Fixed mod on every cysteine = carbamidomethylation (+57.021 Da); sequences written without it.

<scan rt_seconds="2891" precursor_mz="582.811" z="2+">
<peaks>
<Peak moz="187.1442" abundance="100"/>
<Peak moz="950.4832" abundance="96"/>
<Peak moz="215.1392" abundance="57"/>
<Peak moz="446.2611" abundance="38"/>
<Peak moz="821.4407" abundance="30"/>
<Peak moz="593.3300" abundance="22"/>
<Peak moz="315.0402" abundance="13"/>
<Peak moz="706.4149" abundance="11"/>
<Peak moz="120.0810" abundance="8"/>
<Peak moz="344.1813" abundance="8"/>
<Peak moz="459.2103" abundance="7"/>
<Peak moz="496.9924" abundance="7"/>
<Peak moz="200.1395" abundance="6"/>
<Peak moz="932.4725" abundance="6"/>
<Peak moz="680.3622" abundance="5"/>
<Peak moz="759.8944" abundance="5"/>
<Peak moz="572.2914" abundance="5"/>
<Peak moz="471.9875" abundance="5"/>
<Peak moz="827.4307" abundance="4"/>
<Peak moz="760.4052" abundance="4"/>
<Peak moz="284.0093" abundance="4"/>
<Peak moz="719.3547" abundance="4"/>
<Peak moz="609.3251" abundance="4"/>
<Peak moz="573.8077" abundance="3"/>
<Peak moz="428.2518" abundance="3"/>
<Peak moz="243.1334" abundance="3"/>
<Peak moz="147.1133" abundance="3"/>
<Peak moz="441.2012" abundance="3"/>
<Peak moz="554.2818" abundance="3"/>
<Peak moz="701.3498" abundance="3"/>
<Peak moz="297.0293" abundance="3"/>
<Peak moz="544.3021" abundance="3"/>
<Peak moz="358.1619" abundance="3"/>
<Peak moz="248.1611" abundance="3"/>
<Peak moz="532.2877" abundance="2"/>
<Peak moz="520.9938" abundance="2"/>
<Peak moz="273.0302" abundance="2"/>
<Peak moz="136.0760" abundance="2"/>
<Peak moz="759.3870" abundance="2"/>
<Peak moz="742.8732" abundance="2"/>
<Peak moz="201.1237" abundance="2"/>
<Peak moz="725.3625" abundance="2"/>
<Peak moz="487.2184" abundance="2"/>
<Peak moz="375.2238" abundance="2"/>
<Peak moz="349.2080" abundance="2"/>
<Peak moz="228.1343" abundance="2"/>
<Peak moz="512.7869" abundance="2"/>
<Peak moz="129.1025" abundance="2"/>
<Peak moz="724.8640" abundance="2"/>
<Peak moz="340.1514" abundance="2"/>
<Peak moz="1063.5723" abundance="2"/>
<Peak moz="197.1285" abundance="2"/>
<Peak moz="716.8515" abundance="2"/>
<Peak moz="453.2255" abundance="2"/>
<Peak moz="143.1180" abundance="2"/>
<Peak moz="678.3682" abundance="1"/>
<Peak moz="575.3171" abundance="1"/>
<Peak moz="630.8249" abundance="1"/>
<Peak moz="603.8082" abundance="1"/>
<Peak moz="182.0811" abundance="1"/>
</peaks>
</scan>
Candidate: TLEDLFPTTK [0.99]
PTMs: none | Elemental formula: C53H85N11O18 | Explained intensity: 82% | Bond coverage: 9 of 9 | Source protein: X-ray repair cross-complementing protein 5 (XRCC5, P13010) | Position in protein: 472-481
Fragment ions: {"y1": 147.1133, "y2": 248.1611, "y3": 349.2080, "y4": 446.2611, "y5": 593.3300, "y6": 706.4149, "y7": 821.4407, "y8": 950.4832, "y9": 1063.5723, "y9^2+": 532.2877, "b2": 215.1392, "b3": 344.1813, "b4": 459.2103, "b5": 572.2914, "b6": 719.3547, "y1-18": 129.1025, "y4-18": 428.2518, "y5-18": 575.3171, "y8-18": 932.4725, "b2-18": 197.1285, "b4-18": 441.2012, "b5-18": 554.2818, "b6-18": 701.3498, "a2": 187.1442, "a5": 544.3021, "precursor-18^2+": 573.8077, "int LE": 243.1334, "int LED-18": 340.1514, "int LED": 358.1619, "imm(F)": 120.0810}

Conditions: organism=Homo sapiens. Fragmentation method: HCD.